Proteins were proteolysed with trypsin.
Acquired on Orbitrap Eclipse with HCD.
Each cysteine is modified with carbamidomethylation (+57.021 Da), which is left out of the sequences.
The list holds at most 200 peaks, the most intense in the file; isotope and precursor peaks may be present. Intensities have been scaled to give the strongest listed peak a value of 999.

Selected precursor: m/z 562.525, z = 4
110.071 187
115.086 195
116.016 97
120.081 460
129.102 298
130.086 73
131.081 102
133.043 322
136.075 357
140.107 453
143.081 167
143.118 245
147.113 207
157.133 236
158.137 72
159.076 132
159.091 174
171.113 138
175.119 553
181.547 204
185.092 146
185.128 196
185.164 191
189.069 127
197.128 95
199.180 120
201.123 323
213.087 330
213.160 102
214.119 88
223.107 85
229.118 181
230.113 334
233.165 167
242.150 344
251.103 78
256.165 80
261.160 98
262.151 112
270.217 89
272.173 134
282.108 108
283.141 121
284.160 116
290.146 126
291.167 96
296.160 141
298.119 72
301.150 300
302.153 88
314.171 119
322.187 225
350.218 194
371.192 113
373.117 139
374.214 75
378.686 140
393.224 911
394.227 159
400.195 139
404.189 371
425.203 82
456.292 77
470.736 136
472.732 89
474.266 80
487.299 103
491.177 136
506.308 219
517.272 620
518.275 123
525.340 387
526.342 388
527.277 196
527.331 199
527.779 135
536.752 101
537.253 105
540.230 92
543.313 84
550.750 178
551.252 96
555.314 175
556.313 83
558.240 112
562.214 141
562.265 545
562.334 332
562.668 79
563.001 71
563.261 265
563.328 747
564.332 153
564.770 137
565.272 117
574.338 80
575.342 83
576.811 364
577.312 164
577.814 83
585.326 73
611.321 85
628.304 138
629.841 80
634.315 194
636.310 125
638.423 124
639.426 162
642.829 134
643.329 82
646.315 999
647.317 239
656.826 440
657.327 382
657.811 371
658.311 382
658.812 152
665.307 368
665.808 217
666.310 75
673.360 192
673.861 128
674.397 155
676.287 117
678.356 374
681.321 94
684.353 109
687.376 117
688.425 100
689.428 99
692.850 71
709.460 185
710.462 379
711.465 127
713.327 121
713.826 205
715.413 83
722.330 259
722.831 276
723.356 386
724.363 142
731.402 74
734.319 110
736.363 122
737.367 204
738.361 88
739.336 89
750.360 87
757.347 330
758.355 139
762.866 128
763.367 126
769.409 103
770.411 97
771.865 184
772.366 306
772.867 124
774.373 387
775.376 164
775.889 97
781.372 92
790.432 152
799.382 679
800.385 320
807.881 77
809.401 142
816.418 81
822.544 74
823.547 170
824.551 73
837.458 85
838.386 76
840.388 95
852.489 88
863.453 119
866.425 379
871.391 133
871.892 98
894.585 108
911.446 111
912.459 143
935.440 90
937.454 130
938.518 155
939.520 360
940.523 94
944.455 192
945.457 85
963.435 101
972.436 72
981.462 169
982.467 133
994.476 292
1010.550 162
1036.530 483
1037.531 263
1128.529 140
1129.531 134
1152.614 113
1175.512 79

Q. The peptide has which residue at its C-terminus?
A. R (arginine).

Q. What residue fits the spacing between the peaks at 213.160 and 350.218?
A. Gap of 137.058 observed, consistent with residue mass 137.059 for histidine (H).

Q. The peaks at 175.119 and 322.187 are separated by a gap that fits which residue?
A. The gap amounts to 147.068; the matching residue is phenylalanine (F) at residue mass 147.068.

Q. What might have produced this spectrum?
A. LVHSTDRPFVCPDCGLAFR
ID confidence: confident

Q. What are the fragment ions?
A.
393.224	y3
175.119	y1
1036.530	b9-NH3
120.081	immonium F
656.826	b11++
723.356	y6
657.327	b11++ 13C
576.811	b10++
133.043	immonium C(cam)
1037.531	b9-NH3 13C
322.187	y2
506.308	y4
527.277	b9++
350.218	b3
185.164	a2
110.071	immonium H
577.312	b10++ 13C
394.227	y3 13C
724.363	y6 13C
373.117	CPD internal
527.779	b9++ 13C
871.391	b15++
762.866	b13++
763.367	b13++ 13C
1152.614	b10
213.160	b2
871.892	b15++ 13C
935.440	y8
577.814	b10++ 13C2
838.386	y7
Likely co-fragmented peptide: AAVEWFDGKDFQGSK [z=3] - b2 143.081, y1 147.113, b3 242.150, y3 291.167, b4 371.192, y6 681.321, y9 981.462, y10 1128.529